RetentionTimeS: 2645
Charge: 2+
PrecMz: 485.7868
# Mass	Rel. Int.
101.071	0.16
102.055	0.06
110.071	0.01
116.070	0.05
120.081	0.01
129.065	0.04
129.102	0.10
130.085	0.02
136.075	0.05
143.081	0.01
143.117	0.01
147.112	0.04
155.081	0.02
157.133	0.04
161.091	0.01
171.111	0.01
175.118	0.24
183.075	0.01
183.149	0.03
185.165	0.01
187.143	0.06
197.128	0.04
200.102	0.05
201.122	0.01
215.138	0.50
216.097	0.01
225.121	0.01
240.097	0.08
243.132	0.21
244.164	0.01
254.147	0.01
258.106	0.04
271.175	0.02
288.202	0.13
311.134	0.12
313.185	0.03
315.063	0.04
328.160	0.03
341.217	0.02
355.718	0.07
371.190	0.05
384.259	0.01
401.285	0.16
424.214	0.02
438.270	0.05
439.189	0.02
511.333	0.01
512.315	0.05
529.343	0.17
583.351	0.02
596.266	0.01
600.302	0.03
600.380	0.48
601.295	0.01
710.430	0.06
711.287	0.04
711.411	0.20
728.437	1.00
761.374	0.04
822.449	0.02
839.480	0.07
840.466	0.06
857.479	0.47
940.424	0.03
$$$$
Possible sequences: {"IEQAQLLR": "secure, 99%"}
Mods: none
Precursor mass error: -1.7 ppm
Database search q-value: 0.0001
Protein: Ribosomal RNA large subunit methyltransferase I (rlmI, Q9KSA5)
Position in protein: 82-89
Species: Vibrio cholerae
What each peak is:
  101.07 Q immonium
  102.06 E immonium
  175.12 y1
  200.10 internal QA
  215.14 a2
  225.12 b2-H2O
  240.10 internal EQ-H2O
  243.13 b2
  258.11 internal EQ
  271.18 y2-NH3
  288.20 y2
  313.19 internal AQL
  328.16 internal QAQ
  371.19 b3
  384.26 y3-NH3
  401.29 y3
  424.21 b4-H2O
  511.33 y4-H2O
  512.32 y4-NH3
  529.34 y4
  583.35 y5-NH3
  600.38 y5
  711.41 y6-NH3
  728.44 y6
  857.48 y7

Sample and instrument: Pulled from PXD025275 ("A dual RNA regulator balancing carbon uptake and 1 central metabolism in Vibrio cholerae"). Sample: Vibrio cholerae O1 biovar El Tor str. N16961. Co-immunoprecipitation proteomics to identify proteins binding the small protein VcdP in Vibrio cholerae. Wild-type cells carrying an empty vector control or a SPA-tagged VcdP over-expression plasmid were pulled down with anti-FLAG antibody, in three replicates each. Conditions of this sample: material: cell lysate immunoprecipitate; genotype: wild type with SPA-tagged vcdP over-expression plasmid; treatment: anti-FLAG pull-down; medium: LB; time: mid-log phase. The protease here was trypsin. The spectra come from Q Exactive Plus, and fragmentation was by HCD.